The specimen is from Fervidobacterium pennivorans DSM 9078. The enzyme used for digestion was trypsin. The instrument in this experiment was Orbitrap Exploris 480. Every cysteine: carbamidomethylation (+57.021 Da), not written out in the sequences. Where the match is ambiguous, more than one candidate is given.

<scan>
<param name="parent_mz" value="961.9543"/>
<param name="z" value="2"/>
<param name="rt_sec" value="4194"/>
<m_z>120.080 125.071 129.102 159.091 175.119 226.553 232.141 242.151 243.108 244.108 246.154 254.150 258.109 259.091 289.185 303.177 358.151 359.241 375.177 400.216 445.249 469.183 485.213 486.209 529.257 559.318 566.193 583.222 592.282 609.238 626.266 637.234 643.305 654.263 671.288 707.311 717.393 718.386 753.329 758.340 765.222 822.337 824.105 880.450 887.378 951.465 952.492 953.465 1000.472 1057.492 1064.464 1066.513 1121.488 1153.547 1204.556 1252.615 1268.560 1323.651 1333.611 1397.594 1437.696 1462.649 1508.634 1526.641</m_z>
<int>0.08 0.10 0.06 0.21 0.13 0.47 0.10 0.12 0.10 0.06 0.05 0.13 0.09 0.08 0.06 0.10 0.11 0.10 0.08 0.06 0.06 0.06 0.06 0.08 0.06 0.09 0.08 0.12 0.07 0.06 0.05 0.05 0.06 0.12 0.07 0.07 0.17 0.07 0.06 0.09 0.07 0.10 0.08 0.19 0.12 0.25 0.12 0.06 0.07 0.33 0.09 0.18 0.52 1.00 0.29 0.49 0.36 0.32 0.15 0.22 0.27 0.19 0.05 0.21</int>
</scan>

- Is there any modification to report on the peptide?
  No, nothing to report.

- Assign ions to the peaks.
  175.119 [y1] | 246.154 [y2] | 359.241 [y3] | 559.318 [y5] | 717.393 [y7] | 880.450 [y8] | 1066.513 [y10] | 1153.547 [y11] | 1252.615 [y12] | 1323.651 [y13] | 1437.696 [y14] | 244.108 [b2] | 358.151 [b3] | 486.209 [b4] | 671.288 [b6] | 469.183 [b4-NH3] | 583.222 [b5-NH3] | 654.263 [b6-NH3] | 753.329 [b7-NH3] | 243.108 [int(NQ)] | 159.091 [W immonium]

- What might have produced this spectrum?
  WGNQNAVSDAYSAAELAR
Certainty: firm
Other candidates: none

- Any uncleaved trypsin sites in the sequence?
  No site was missed.

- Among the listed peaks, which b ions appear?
  b2, b3, b4 and b6.